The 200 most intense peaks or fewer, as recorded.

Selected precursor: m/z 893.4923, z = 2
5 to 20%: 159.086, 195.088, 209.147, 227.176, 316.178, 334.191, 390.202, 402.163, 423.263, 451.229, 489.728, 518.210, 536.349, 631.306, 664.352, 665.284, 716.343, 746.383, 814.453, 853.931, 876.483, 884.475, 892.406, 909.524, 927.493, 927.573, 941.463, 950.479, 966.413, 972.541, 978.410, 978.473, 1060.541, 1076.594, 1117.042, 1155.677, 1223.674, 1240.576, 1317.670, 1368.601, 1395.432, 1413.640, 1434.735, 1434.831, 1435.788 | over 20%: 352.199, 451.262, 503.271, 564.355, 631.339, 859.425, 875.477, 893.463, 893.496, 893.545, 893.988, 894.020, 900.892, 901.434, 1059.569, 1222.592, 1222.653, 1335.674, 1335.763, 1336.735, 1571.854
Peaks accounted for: 390.202 y3 +NEK, 631.339 y6 +AGI, 746.383 y7 +D, 972.541 y9 +IL, 1059.569 y10 +S, 1222.653 y11 +Y, 1571.854 y14 +HVI, 352.199 b3 +LTH, 451.262 b4 +V, 564.355 b5 +I, 814.453 b7 +YS, 334.191 b3-H2O, 909.524 b8-H2O, 884.475 parent-H2O^2, 893.496 parent^2
Putative IDs:
1) LTHVIYSILDAGINEK	99%
Elemental formula: C81H132N20O25
Monoisotopic mass: 1784.9672 Da
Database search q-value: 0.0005
Organism: Opisthorchis viverrini

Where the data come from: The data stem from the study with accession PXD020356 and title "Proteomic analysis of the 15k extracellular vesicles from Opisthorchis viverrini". Origin (species): Opisthorchis viverrini. Sample conditions: material: extracellular vesicles pelleting at 15,000 g (microvesicles); extract: EV cargo (luminal) proteins. Enzyme used for proteolysis: trypsin. The data come from TripleTOF 6600.